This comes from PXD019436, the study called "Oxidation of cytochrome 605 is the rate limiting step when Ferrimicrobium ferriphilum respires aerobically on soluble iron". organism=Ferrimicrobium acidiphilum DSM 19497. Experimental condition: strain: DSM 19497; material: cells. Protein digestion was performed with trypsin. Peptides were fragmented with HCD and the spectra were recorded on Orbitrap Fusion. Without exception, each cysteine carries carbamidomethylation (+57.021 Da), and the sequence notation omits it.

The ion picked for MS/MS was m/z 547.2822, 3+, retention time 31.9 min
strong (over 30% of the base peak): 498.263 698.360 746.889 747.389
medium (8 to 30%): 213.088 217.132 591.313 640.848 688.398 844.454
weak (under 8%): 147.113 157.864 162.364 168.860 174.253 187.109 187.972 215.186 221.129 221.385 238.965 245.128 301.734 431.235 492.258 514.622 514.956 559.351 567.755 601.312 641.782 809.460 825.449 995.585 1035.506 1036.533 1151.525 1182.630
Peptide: FPDVGEGLHEAQ[Deamidated]IVK - fairly confident, 90%
PTMs: deamidation on Q12
Molecular formula: C74H114N18O24
Precursor error: -0.3 ppm
Matched intensity: 71%
Cleavages seen: 8 of 14
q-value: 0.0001
From protein: Dihydrolipoamide acetyltransferase component of pyruvate dehydrogenase complex (pdhC2, A0A0D8FX82)
Precursor neutral mass: 1638.825 Da
Stretches of unproven order: G5-L8, A11-V14
Labelled peaks: [(147.113, "y1"), (213.088, "int. PD"), (217.132, "a2"), (245.128, "b2"), (498.263, "y14^3+"), (559.351, "y5"), (591.313, "y11^2+"), (640.848, "y12^2+"), (688.398, "y6"), (698.360, "y13^2+"), (746.889, "y14^2+"), (747.389, "y14^2+ 13C"), (825.449, "y7")]